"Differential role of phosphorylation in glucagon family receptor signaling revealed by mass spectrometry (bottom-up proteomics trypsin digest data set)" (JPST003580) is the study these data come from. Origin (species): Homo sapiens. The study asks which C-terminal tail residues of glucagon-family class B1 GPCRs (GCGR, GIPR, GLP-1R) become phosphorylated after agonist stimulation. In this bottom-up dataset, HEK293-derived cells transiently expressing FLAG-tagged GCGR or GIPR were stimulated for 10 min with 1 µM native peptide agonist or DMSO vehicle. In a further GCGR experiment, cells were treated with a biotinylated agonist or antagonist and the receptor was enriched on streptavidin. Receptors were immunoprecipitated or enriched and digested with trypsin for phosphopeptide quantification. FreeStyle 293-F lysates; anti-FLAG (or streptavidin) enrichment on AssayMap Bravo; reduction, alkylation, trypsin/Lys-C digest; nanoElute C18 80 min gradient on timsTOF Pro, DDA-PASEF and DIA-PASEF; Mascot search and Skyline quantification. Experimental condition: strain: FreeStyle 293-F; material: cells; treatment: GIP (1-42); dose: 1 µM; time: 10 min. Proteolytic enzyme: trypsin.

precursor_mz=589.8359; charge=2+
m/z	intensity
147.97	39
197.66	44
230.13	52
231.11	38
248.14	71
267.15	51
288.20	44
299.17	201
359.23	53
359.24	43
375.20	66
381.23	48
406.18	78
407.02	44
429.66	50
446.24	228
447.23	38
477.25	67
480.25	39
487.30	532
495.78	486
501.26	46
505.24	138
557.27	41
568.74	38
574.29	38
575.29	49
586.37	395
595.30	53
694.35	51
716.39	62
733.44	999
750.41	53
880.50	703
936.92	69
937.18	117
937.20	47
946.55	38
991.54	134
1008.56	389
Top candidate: AVQFFVQALR
Est. probability: 99%
Other contenders: none
PTMs: none; Molecular formula: C56H87N15O13; Mass error: -3.0 ppm; Backbone bonds with an ion: 7 of 9; Protein: DnaJ homolog subfamily C member 7 (DNAJC7, Q99615); Position in protein: 229-238; Species: Homo sapiens; Order not shown by the fragments: A1-V2, L9-R10
Assigned peaks: 733.44 -> y6, 880.50 -> y7, 487.30 -> y4, 586.37 -> y5, 1008.56 -> y8, 446.24 -> b4, 299.17 -> b3, 991.54 -> y8-NH3, 575.29 -> b5-H2O, 288.20 -> y2, 359.24 -> y3